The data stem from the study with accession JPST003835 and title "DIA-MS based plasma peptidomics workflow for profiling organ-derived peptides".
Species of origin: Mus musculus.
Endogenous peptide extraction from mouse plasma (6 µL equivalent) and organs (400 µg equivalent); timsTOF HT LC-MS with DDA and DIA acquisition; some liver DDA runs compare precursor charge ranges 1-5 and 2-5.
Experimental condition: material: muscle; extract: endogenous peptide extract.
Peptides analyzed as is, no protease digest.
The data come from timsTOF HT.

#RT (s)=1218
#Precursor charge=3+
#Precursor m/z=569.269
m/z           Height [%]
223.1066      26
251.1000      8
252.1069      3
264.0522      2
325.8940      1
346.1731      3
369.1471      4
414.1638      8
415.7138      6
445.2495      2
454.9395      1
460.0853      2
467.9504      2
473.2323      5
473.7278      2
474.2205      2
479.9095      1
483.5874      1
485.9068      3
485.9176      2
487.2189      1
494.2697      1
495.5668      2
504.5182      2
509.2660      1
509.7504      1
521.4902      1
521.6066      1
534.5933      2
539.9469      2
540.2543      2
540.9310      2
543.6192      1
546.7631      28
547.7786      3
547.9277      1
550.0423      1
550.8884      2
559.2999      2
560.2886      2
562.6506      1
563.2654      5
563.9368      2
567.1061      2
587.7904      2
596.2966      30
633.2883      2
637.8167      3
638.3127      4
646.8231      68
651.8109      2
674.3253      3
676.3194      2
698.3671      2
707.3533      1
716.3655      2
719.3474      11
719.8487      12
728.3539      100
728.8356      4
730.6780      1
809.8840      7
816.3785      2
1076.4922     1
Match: SYYTVFDRDNNRVG
Reliability: 99%
Other candidates: none
Molecular formula: C74H108N22O25 | Matched intensity: 81% | Neutral mass: 1704.785 Da | Order not fixed by the main ion series: N11-G14
Explained peaks:
445.2495,y4
559.2999,y5
674.3253,y6
415.7138,y7^2+
473.2323,y8^2+
546.7631,y9^2+
596.2966,y10^2+
646.8231,y11^2+
728.3539,y12^2+
485.9068,y12^3+
809.8840,y13^2+
251.1000,b2
414.1638,b3
587.7904,y10-NH3^2+
637.8167,y11-H2O^2+
638.3127,y11-NH3^2+
719.3474,y12-H2O^2+
719.8487,y12-NH3^2+
223.1066,a2
563.2654,precursor-H2O^3+